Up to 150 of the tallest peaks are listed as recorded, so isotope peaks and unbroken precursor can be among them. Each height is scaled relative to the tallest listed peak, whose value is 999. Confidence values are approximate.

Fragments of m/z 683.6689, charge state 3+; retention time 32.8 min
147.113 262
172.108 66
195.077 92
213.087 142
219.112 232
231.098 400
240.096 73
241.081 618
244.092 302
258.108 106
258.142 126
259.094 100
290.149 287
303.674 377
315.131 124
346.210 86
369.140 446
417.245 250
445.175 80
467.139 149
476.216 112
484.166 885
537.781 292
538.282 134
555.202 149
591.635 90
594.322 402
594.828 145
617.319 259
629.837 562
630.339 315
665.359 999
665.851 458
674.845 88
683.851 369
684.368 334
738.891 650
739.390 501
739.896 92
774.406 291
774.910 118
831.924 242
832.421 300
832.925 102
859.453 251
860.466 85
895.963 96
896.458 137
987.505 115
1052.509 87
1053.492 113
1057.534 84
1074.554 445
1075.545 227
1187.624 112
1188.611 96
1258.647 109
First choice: EEQDAFAALSQNKAEAAQK
ID confidence: high, 99%
Chemical formula: C86H137N25O33
Calculated monoisotopic mass: 2047.9811 Da
Share of listed intensity explained: 78%
Cleavages seen: 14 of 18
Residues whose order the peaks leave open: N12-K13, A14-E15, A17-Q18
Matched peaks: 147.113 y1 | 219.112 int. AF | 231.098 a2 | 240.096 int. EQ-H2O | 241.081 b2-H2O | 244.092 int. QD | 258.108 int. EQ | 258.142 y2-NH3 | 259.094 b2 | 290.149 int. AFA | 315.131 int. QDA | 346.210 y3 | 369.140 b3-H2O | 417.245 y4 | 484.166 b4-H2O | 537.781 y10^2+ | 538.282 y10^2+ 13C | 555.202 b5-H2O | 594.322 y11^2+ | 594.828 y11^2+ 13C | 617.319 y6 | 629.837 y12^2+ | 630.339 y12^2+ 13C | 665.359 y13^2+ | 738.891 y14^2+ | 739.390 y14^2+ 13C | 739.896 y14^2+ 13C2 | 774.406 y15^2+ | 774.910 y15^2+ 13C | 831.924 y16^2+ | 832.421 y16^2+ 13C | 832.925 y16^2+ 13C2 | 859.453 y8 | 895.963 y17^2+ | 896.458 y17^2+ 13C | 987.505 y9 | 1057.534 y10-NH3 | 1074.554 y10 | 1187.624 y11

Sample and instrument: The sample is from Burkholderia sp. H5.7(2011). Experimental condition: strain: SRS-46; genome: SAMN08567954; material: cells; treatment: untreated (no uranium); dose: 0 µM uranium; time: 1 day; medium: 4 M medium with 0.04% yeast extract. Cleavage enzyme: trypsin. Acquisition instrument: Q Exactive.